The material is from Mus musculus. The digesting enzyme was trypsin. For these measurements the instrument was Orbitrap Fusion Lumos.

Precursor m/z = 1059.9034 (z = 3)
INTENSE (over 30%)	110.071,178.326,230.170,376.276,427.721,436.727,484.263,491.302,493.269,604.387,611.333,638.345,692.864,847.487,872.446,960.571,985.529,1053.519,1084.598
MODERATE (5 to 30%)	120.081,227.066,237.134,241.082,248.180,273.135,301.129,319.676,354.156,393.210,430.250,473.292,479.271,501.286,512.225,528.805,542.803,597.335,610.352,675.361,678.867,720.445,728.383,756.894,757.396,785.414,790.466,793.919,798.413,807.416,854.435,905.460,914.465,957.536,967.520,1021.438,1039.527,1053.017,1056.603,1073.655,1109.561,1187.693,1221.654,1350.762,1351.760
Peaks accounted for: 110.071 -> imm H, 120.081 -> imm F, 230.170 -> intact tag, 237.134 -> int VH, 273.135 -> int HY-CO, 301.129 -> int HY, 319.676 -> b4++, 376.276 -> y1, 393.210 -> b5++, 427.721 -> b6-H2O++, 430.250 -> b2, 436.727 -> b6++, 473.292 -> a3, 484.263 -> b7-H2O++, 491.302 -> y2, 493.269 -> b7++, 501.286 -> b3, 542.803 -> b8++, 604.387 -> y3, 610.352 -> a4, 611.333 -> b9++, 638.345 -> b4, 692.864 -> b10++, 728.383 -> b11++, 756.894 -> b12++, 757.396 -> b12++ isotope, 785.414 -> b5, 790.466 -> y4, 798.413 -> b13-H2O++, 807.416 -> b13++, 847.487 -> y5, 854.435 -> b6-H2O, 872.446 -> b6, 905.460 -> b15-H2O++, 914.465 -> b15++, 957.536 -> a7, 960.571 -> y6, 967.520 -> b7-H2O, 985.529 -> b7, 1053.017 -> b17++, 1053.519 -> b17++ isotope, 1056.603 -> a8, 1073.655 -> y7, 1084.598 -> b8, 1109.561 -> b18++, 1187.693 -> y8, 1221.654 -> b9, 1350.762 -> y9, 1351.760 -> y9 isotope
Candidate: [TMT6plex]-AEAHFSLVHYAGTVDYNIIGWLDK[TMT6plex], 0.99
Modified residues: a TMT 6/10/11-plex tag on the N-terminus and a TMT 6/10/11-plex tag on K24 | Elemental formula: C143[13C]8H223N33[15N]2O40 | Error: +5.8 ppm | Share of listed intensity explained: 89% | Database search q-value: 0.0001 | Protein: Myosin-4 (Myh4, Q5SX39) | Residues: 576-599 | Neutral mass: 3176.688 Da | Residues the ladder does not order: A1-E2, V14-D15